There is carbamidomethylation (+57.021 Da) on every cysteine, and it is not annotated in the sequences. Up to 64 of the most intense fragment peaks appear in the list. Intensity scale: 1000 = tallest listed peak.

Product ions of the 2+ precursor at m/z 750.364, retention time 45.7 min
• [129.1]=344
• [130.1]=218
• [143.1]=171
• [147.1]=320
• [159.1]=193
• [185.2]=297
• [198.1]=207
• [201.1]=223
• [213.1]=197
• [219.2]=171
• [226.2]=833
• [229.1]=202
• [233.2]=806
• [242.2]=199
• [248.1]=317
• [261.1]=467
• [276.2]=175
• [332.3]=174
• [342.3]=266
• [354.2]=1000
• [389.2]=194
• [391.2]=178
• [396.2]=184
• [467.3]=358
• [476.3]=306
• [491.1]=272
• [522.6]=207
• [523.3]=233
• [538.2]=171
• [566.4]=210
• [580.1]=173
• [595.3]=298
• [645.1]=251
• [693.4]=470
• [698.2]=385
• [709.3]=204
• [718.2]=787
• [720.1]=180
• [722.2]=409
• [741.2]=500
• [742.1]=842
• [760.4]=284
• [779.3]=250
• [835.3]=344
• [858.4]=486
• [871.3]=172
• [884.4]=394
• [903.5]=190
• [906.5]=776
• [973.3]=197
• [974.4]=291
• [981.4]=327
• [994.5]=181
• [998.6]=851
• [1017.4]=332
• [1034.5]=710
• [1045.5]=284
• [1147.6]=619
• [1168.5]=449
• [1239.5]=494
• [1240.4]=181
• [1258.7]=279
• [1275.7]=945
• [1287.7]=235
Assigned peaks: 147.1: y1 | 276.2: y2 | 391.2: y3 | 538.2: y4 | 698.2: y5 | 884.4: y7 | 1168.5: y10 | 1239.5: y11 | 261.1: b2 | 332.3: b3 | 389.2: b4 | 129.1: y1-18 | 779.3: y6-18 | 233.2: a2 | 741.2: precursor-18^2 | 1240.4: y11 iso1
Top hit: LFAGINSVCFDEK 0.99
Formula: C67H102N16O21S
Calculated monoisotopic mass: 1498.7126 Da
Explained intensity: 24%
Cleavages seen: 9 of 12
Measured neutral mass: 1498.713 Da
Stretches of unproven order: L1-F2, I5-N6, S7-V8

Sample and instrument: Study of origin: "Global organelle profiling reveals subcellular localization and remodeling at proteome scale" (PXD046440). The study's record names Homo sapiens and Human coronavirus OC43. Conditions of this sample: strain: HEK293; material: cells. Digestion protease: trypsin. The instrument was Orbitrap Fusion Lumos, and the fragmentation method was HCD. Low-resolution MS/MS; allow 0.5 m/z on fragment masses.